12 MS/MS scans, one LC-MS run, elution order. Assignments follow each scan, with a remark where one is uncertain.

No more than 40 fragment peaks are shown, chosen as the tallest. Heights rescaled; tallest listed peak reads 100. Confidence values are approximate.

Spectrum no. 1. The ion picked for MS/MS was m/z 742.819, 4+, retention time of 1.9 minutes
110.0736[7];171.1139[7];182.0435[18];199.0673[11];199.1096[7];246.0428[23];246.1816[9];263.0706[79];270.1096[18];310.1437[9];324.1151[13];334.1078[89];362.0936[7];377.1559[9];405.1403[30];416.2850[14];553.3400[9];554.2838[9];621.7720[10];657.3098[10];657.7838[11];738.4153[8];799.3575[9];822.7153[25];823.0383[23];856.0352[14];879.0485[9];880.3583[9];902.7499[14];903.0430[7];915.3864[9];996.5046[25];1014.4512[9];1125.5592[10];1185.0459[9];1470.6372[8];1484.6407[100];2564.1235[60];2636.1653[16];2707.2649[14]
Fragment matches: immonium H at 110.07, int. AV at 171.11, int. PT at 199.11, y2 at 246.18, b2 at 263.07, b3-CH4SO at 270.11, b3 at 334.11, b4 at 405.14, y4 at 416.29, y5 at 553.34, y10-H2O++ at 554.28, y7 at 738.42, y22+++ at 823.04, y24+++ at 879.05, y25+++ at 902.75, y9 at 996.50, y10 at 1125.56, y22-H3PO4++ at 1185.05, precursor++ at 1484.64, y23 at 2564.12
Proposed peptide: DM(ox)AAPTESEARDES(ph)ASVEEENAHAVVK 25%; alternatively DM(ox)AAPTESEARDESAS(ph)VEEENAHAVVK 25%; alternatively DM(ox)AAPTES(ph)EARDESASVEEENAHAVVK 25%; alternatively DM(ox)AAPT(ph)ESEARDESASVEEENAHAVVK 15%

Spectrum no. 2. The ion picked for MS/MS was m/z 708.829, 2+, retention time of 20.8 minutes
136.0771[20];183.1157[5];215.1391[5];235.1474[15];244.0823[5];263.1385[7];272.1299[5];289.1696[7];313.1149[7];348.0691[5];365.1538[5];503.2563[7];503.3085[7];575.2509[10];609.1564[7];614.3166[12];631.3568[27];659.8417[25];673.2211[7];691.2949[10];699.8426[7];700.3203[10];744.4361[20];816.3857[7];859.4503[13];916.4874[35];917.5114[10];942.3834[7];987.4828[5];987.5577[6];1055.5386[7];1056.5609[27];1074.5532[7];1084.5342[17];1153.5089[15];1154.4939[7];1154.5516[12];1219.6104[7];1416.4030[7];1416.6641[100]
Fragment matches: immonium Y at 136.08, int. TL at 215.14, a2 at 235.15, b2 at 263.14, y2-NH3 at 272.13, b6-H3PO4 at 575.25, y5-NH3 at 614.32, y5 at 631.36, precursor-H3PO4++ at 659.84, b6 at 673.22, precursor-NH3++ at 700.32, y6 at 744.44, b8-H3PO4 at 816.39, y7 at 859.45, y8 at 916.49, y10-H3PO4 at 1056.56, y11-H3PO4 at 1219.61
Proposed peptide: VYS(ph)AGDIQTLNR 99%
Formula: C57H94N17O23P | Backbone bonds with an ion: 5 of 11

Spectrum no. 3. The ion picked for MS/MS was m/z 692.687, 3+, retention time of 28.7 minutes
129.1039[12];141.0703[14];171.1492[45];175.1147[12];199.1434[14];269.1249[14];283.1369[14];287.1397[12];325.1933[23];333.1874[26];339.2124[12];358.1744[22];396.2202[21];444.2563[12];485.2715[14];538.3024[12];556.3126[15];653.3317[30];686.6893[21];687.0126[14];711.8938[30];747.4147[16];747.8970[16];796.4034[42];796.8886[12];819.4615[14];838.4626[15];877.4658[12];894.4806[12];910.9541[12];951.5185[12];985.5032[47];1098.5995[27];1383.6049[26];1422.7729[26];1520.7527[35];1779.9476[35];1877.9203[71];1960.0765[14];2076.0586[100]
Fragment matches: a2 at 171.15, b2 at 199.14, int. GTQA at 358.17, b5 at 485.27, b6-H2O at 538.30, b6 at 556.31, precursor-H2O+++ at 686.69, precursor-NH3+++ at 687.01, y14-H3PO4++ at 711.89, y15-H3PO4++ at 747.41, y15++ at 796.40, y17++ at 910.95, y10-H3PO4 at 985.50, y11-H3PO4 at 1098.60, y14-H3PO4 at 1422.77, y14 at 1520.75, y18-H3PO4 at 1779.95, y18 at 1877.92, precursor at 2076.06
Proposed peptide: VVGTQAPVQLGS(ph)LRAADGKE 90%
Formula: C85H147N26O32P | Backbone bonds with an ion: 4 of 19

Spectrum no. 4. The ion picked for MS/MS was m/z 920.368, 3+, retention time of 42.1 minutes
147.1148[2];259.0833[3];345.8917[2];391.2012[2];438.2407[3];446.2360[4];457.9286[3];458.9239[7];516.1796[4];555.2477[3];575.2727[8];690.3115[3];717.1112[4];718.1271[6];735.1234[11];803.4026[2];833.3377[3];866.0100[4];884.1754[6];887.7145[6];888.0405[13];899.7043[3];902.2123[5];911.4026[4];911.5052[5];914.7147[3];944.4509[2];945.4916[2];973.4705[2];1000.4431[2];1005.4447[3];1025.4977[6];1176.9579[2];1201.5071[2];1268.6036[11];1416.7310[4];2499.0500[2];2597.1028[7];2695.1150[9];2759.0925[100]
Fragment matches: y4 at 446.24, y5 at 575.27, y6 at 690.31, y7 at 803.40, y21+++ at 866.01, precursor-H3PO4+++ at 887.71, y17-H3PO4++ at 1005.44, y12-H3PO4 at 1416.73, precursor at 2759.09
Proposed peptide: YPM(ox)EDM(ox)DESDFIRQS(ph)LDEEAAR 75%; alternatively YPM(ox)EDM(ox)DES(ph)DFIRQSLDEEAAR 15%

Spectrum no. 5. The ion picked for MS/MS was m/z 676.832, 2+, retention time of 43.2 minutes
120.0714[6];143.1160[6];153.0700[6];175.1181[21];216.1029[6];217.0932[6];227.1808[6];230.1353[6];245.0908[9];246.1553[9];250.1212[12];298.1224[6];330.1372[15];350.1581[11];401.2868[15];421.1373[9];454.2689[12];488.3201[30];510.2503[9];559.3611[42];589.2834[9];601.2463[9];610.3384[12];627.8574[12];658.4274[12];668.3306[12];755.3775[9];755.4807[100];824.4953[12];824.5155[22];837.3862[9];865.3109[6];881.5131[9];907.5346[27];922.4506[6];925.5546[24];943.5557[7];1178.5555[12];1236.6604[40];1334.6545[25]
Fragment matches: y1 at 175.12, b4 at 330.14, y3 at 401.29, y4 at 488.32, y5 at 559.36, y11-NH3++ at 589.28, y6 at 658.43, precursor-NH3++ at 668.33, y7 at 755.48, y8-H3PO4 at 824.50, y9-H3PO4 at 925.55, b12 at 1178.56
Proposed peptide: ASGNTS(ph)PVASLLR 95%
Formula: C53H94N17O22P | Backbone bonds with an ion: 7 of 12

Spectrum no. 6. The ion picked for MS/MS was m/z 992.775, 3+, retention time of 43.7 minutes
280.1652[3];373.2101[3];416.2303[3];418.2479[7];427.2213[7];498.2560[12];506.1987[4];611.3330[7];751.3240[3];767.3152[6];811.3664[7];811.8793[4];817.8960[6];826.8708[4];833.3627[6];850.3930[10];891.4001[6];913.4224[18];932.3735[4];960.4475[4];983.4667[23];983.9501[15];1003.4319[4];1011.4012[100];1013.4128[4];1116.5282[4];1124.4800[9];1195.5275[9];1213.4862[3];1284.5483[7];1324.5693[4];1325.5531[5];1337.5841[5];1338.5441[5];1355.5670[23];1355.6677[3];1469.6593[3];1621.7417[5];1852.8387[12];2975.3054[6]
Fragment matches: y3 at 373.21, int. PTVE at 427.22, int. PTVEA at 498.26, y9++ at 506.20, b7 at 751.32, y15++ at 811.37, b8-NH3 at 833.36, b8 at 850.39, y9-H3PO4 at 913.42, y9 at 1011.40, y10 at 1124.48, y11 at 1195.53, b11 at 1213.49, b12 at 1284.55, y12 at 1324.57, b13-H2O at 1337.58, b13-NH3 at 1338.54, b13 at 1355.57, y15 at 1621.74, b18 at 1852.84
Proposed peptide: VYNTSADVTM(ox)DAAPTVEAIPSTDAS(ph)PEK 65%; alternatively VYNTSADVTM(ox)DAAPTVEAIPS(ph)TDASPEK 10%; alternatively VYNTSADVTM(ox)DAAPTVEAIPST(ph)DASPEK 10%

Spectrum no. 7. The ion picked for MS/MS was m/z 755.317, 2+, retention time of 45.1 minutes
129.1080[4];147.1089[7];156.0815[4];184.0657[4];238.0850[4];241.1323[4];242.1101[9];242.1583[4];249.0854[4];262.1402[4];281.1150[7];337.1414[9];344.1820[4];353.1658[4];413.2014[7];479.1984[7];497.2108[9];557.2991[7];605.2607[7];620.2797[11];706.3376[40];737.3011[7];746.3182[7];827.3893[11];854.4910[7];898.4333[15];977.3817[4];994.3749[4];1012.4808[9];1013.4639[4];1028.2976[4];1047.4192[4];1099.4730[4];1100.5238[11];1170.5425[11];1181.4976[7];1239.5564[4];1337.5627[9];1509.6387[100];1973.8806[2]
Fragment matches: b3-H3PO4 at 242.11, y12-H3PO4++ at 620.28, precursor-H3PO4++ at 706.34, precursor-H2O++ at 746.32, y7 at 827.39, y8 at 898.43, y9 at 1012.48, b11-H3PO4 at 1047.42, y11 at 1170.54, y12-H3PO4 at 1239.56, y12 at 1337.56, precursor at 1509.64
Proposed peptide: TAS(ph)ASNADFEAAFK 75%; alternatively T(ph)ASASNADFEAAFK 10%

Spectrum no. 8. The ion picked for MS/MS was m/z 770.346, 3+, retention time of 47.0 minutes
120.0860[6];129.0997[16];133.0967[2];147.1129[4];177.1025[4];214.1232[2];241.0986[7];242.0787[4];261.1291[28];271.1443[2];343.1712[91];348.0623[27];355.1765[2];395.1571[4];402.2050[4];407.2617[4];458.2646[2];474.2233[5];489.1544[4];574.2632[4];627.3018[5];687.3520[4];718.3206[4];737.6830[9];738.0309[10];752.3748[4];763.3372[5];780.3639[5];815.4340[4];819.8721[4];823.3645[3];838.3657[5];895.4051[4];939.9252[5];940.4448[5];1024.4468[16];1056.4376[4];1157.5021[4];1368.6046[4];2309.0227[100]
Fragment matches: y1 at 147.11, a2 at 177.10, y3 at 407.26, b6-H3PO4 at 574.26, y10++ at 627.30, b7-H3PO4 at 687.35, precursor-H3PO4+++ at 737.68, y6-NH3 at 763.34, y6 at 780.36, b16-H3PO4++ at 838.37, y7 at 895.41, y17-H3PO4++ at 939.93, y8 at 1024.45, b10 at 1056.44, b11 at 1157.50, y11 at 1368.60, precursor at 2309.02
Proposed peptide: GFKS(ph)GDLGVDTKEDDEEFLK 99%
Formula: C97H150N23O40P | Backbone bonds with an ion: 8 of 19

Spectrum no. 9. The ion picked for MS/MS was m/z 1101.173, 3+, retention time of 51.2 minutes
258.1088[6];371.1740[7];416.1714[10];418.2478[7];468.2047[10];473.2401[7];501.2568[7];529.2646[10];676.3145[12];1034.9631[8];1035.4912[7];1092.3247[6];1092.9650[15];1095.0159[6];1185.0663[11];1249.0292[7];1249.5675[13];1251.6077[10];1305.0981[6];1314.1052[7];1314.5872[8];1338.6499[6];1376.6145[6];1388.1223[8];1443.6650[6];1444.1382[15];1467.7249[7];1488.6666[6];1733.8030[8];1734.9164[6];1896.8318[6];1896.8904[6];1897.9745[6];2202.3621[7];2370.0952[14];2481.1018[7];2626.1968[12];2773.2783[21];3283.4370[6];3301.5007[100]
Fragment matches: b4 at 416.17, b5 at 529.26, y18++ at 1034.96, y9-H2O at 1035.49, y21++ at 1185.07, y11 at 1251.61, y23-NH3++ at 1305.10, y12 at 1338.65, y25++ at 1443.67, y15 at 1733.80, y16 at 1896.83, y23 at 2626.20, y24 at 2773.28, precursor at 3301.50
Proposed peptide: ASQELFEQSNVTAYHEESPTEETEGYVVK 90%
Formula: C143H213N35O55 | Backbone bonds with an ion: 9 of 28

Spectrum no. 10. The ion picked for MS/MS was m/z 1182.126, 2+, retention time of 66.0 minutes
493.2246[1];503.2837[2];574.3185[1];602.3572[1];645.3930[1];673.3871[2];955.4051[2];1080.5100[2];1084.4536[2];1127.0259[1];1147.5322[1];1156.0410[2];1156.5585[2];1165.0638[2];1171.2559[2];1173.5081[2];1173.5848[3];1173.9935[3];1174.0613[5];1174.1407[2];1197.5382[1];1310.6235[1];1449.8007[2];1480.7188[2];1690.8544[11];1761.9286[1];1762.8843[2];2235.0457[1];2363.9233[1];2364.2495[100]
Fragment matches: y5 at 493.22, b4 at 503.28, b5 at 602.36, a6 at 645.39, b6 at 673.39, y10 at 955.41, y11 at 1084.45, y12 at 1197.54, y13 at 1310.62, y15 at 1480.72, y17 at 1690.85, y18 at 1761.93
Proposed peptide: LLFEVAPLGLLIENAGGYSSDGK 90%
Formula: C108H171N25O34 | Backbone bonds with an ion: 9 of 22

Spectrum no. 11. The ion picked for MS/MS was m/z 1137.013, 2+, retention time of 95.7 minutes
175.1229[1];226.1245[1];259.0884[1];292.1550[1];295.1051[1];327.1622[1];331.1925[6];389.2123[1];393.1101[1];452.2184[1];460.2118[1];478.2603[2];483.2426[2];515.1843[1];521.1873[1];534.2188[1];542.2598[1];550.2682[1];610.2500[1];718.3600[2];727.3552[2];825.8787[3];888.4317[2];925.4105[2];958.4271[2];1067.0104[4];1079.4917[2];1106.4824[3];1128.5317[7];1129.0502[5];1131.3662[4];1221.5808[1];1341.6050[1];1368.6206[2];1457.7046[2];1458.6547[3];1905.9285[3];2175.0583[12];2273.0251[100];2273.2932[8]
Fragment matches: y3 at 331.19, b4 at 515.18, y10 at 1106.48, y13 at 1457.70, y17 at 1905.93, precursor at 2273.03
Proposed peptide: S(ph)VTFSTIHTLSELDSEDPSK 85%
Formula: C94H150N23O40P | Backbone bonds with an ion: 5 of 19

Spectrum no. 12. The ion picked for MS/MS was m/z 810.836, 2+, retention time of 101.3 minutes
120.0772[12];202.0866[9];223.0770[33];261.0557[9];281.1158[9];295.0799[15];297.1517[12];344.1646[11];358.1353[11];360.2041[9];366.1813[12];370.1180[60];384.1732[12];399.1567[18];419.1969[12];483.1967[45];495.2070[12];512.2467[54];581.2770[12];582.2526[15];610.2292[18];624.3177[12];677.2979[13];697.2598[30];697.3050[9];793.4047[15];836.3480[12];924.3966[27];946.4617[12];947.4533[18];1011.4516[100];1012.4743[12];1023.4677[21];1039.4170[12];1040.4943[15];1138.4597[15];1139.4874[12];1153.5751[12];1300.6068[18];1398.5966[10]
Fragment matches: b2 at 202.09, y2 at 223.08, int. M(ox)M(ox) at 295.08, y3 at 370.12, b4-H3PO4 at 399.16, y4-CH4SO at 419.20, y4 at 483.20, b5-H3PO4 at 512.25, y5 at 582.25, b5 at 610.23, b6 at 697.26, y6 at 697.31, b8 at 924.40, y9-CH4SO at 947.45, y9 at 1011.45, b9 at 1039.42, b10-H3PO4 at 1040.49, b10 at 1138.46, b11-H3PO4 at 1153.58, b12-H3PO4 at 1300.61, b12 at 1398.60
Proposed peptide: NSQS(ph)LSLNDVLM(ox)M(ox)G 70%; alternatively NS(ph)QSLSLNDVLM(ox)M(ox)G 30%

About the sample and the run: Phosphopeptide analysis by LC-MS/MS on a TripleTOF 5600; identification with Mascot and label-free quantification with Skyline. The peptides result from digestion with trypsin. MS used: TripleTOF 5600.